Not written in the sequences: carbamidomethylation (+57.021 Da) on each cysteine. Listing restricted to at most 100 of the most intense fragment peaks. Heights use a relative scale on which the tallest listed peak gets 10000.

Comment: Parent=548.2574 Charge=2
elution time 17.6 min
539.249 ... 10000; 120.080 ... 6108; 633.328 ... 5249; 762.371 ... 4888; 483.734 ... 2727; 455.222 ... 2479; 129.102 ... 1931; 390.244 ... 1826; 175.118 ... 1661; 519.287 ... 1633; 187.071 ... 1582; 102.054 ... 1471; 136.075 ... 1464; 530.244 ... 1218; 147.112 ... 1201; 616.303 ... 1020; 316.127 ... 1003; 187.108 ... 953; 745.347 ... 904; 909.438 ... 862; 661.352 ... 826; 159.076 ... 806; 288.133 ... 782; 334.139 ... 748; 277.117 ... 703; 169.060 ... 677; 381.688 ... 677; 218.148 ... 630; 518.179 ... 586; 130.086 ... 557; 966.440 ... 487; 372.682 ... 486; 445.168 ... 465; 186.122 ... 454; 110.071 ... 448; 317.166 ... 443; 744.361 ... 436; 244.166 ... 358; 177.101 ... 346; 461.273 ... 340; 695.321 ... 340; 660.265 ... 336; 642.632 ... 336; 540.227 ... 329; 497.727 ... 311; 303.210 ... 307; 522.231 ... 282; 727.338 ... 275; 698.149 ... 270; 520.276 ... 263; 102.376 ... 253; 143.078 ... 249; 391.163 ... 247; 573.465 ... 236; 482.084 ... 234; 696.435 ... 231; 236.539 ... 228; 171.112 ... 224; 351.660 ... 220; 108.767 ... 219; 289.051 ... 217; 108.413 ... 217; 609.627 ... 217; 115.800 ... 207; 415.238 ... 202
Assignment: EGFENESKR (firm, 99%)
Modifications: none
Formula: C45H70N14O18
Calculated mass: 1094.4993 Da
Organism: Homo sapiens
Neutral mass: 1094.500 Da
Residues whose order the peaks leave open: none
Identified fragments:
precursor-H2O++ 539.249
immonium F 120.080
y5 633.328
y6 762.371
y8++ 483.734
y7++ 455.222
y3 390.244
y1 175.118
y4 519.287
b2 187.071
a1 102.054
y5-NH3 616.303
b3-H2O 316.127
y6-NH3 745.347
y7 909.438
a2 159.076
b3 334.139
internal FE 277.117
b2-H2O 169.060
y6++ 381.688
y6-H2O++ 372.682
b4-H2O 445.168
y5++ 317.166
y6-H2O 744.361
y2 303.210

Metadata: Organism of origin: Homo sapiens. Protease for the digest: trypsin. Precursor fragmentation: HCD.